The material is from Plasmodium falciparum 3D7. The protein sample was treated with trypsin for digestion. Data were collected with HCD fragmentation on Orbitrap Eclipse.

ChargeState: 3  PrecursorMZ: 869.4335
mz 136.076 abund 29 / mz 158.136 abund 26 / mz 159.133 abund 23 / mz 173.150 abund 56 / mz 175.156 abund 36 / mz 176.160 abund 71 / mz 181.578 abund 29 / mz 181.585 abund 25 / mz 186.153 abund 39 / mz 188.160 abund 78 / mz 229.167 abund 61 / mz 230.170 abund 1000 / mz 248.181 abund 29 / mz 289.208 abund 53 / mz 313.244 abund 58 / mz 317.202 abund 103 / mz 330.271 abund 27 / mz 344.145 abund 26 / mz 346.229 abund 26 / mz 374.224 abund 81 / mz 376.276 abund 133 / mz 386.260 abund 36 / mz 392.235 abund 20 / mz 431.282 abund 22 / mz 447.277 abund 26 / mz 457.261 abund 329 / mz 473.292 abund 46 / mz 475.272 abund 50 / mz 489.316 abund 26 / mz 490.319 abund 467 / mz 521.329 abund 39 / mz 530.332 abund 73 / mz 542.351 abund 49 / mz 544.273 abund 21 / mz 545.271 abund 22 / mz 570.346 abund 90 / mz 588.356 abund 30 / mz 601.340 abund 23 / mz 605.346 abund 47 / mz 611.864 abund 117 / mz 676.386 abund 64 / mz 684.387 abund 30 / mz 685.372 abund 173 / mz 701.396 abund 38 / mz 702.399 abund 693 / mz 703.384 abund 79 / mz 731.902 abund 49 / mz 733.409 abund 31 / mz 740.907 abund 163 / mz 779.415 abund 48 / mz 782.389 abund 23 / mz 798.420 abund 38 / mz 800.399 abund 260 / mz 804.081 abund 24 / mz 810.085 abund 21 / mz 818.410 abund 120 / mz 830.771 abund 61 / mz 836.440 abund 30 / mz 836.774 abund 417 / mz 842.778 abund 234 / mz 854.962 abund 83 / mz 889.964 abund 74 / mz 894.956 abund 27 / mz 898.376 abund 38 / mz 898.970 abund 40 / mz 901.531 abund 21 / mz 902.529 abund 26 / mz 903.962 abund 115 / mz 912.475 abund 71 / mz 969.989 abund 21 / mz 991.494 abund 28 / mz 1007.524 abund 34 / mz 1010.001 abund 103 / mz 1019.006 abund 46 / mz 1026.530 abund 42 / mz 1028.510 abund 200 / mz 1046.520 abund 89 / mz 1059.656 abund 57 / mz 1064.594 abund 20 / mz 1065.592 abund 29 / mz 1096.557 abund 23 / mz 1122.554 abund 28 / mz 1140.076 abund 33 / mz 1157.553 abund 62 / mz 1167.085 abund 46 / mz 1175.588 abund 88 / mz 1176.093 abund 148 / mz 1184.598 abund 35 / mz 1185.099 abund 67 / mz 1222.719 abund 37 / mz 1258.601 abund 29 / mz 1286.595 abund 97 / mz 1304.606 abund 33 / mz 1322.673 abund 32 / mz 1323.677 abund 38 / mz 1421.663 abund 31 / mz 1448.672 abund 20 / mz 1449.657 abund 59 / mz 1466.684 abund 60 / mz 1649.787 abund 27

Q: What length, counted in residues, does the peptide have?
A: 16 residues long.

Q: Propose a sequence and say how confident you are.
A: [TMT6plex]-SGT[Phospho]LDDIDEEYK[TMT6plex]PDNK[TMT6plex]
Reliability: confident
Alternatives: n/a

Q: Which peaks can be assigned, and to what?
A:
ion	m/z
y(1)	376.276
y(2)	490.319
y(3)	605.346
y(4)	702.399
y(5)	1059.656
y(5)(2+)	530.332
y(6)	1222.719
y(6)(2+)	611.864
y(7)(2+)	676.386
y(8)(2+)	740.907
y(9)(2+)	798.420
y(10)(2+)	854.962
y(11)(2+)	912.475
y(12)(2+)	969.989
y(13)(2+)	1026.530
b(1)	317.202
b(2)	374.224
b(6)	898.376
y(2)-NH3	473.292
y(4)-H2O	684.387
y(5)-H2O(2+)	521.329
y(8)-H2O(2+)	731.902
y(15)-H3PO4(2+)	1096.557
b(3)-H3PO4	457.261
b(4)-H3PO4	570.346
b(5)-H3PO4	685.372
b(6)-H3PO4	800.399
b(8)-H3PO4	1028.510
b(9)-H3PO4	1157.553
b(10)-H3PO4	1286.595
b(11)-H3PO4	1449.657
b(12)-H3PO4(2+)	903.962
b(14)-H3PO4(2+)	1010.001
a(1)	289.208
a(2)	346.229
precursor-H3PO4(3+)	836.774
internal LDD	344.145
internal YK[TMT6plex]PD	733.409
internal EEYK[TMT6plex]	779.415
imm Y	136.076
intact tag	230.170

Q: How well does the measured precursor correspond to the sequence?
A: That is an error of +0.7 ppm, since the calculated m/z is 869.4329.

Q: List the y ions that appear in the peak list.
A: y1, y2, y3, y4, y5, y6, y7, y8, y9, y10, y11, y12 and y13.

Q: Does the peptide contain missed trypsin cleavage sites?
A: Missed cleavages: none.